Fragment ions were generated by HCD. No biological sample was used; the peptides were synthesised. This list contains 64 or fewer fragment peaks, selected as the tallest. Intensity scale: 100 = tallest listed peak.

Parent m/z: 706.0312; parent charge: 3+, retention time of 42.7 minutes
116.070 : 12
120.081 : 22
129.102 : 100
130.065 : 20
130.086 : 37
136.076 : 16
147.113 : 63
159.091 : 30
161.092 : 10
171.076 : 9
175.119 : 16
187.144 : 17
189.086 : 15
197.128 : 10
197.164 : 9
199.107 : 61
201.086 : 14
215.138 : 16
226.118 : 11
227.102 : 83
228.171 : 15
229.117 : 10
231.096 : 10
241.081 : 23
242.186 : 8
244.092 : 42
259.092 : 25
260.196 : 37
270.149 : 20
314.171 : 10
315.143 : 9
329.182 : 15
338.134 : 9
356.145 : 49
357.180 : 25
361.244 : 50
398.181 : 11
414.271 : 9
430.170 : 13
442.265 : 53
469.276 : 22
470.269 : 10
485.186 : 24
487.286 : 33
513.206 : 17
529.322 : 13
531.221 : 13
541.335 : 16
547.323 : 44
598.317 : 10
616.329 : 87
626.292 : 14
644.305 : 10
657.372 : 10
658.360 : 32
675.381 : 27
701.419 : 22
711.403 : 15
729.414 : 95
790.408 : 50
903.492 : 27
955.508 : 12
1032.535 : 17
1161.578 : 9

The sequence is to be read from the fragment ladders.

Taking the precursor at m/z 706.0312 with its charge of 3+, we get a neutral mass of 2115.072 Da.

y series, read from the C-terminus, starting from water plus a proton (19.018):
y1 147.113: +128.095 = K
y2 260.196: +113.083 = L/I
y3 361.244: +101.048 = T
y4 547.323: +186.079 = W
y5 675.381: +128.058 = Q
y6 790.408: +115.027 = D
y7 903.492: +113.084 = L/I
y8 1032.535: +129.043 = E
y9 1161.578: +129.043 = E
From the last y ion to the intact peptide (MH+): 954.50 = a stretch of undetermined residues

b series from the N-terminal end, starting value H+ (1.007):
b2 189.086: +188.079 = tentatively G + M, or S + T, order unknown
b(n) 487.286: +298.200 = a stretch of undetermined residues
b(n) 616.329: +129.043 = E
b(n) 729.414: +113.085 = L/I
b(n) 955.508: +226.094 = tentatively E + P, order unknown

That gives <188.079><298.200>EL<226.094>EELDQWTLK; these steps do not settle the rest. L = Leu or Ile.

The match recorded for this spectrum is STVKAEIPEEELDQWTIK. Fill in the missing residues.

188.079 Da is ST, whose residues add up to 188.080.
298.200 Da is VKA, whose residues add up to 298.200.
226.094 Da is PE, whose residues add up to 226.095.
The peptide's calculated mass is 2115.074 Da.

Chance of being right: 99%
Fragment annotation: {"y1-H2O": 129.10, "b7": 729.41, "b6": 616.33, "int. PE": 227.10, "y1": 147.11, "int. PE-CO": 199.11, "int. KAEI": 442.27, "y6": 790.41, "y3": 361.24, "int. PEE": 356.15, "y4": 547.32, "int. DQ": 244.09, "y1-NH3": 130.09, "y2": 260.20, "b5": 487.29, "y5-NH3": 658.36, "imm W": 159.09, "y5": 675.38, "y7": 903.49, "int. EE": 259.09, "int. PEEE": 485.19, "int. EE-H2O": 241.08, "b5-H2O": 469.28, "a7": 701.42, "int. TI-CO": 187.14, "y8": 1032.54, "int. TI": 215.14, "b2": 189.09, "int. VK": 228.17, "int. KAE": 329.18, "b7-H2O": 711.40, "int. AE": 201.09, "int. DQWT": 531.22, "int. DQW": 430.17, "b9": 955.51, "int. TI-H2O": 197.13, "b6-H2O": 598.32, "int. LD": 229.12, "int. AEI": 314.17, "int. EE-CO": 231.10, "y5-H2O": 657.37, "a2": 161.09, "y9": 1161.58, "int. PEE-H2O": 338.13, "int. QW": 315.14, "b2-H2O": 171.08, "y2-H2O": 242.19}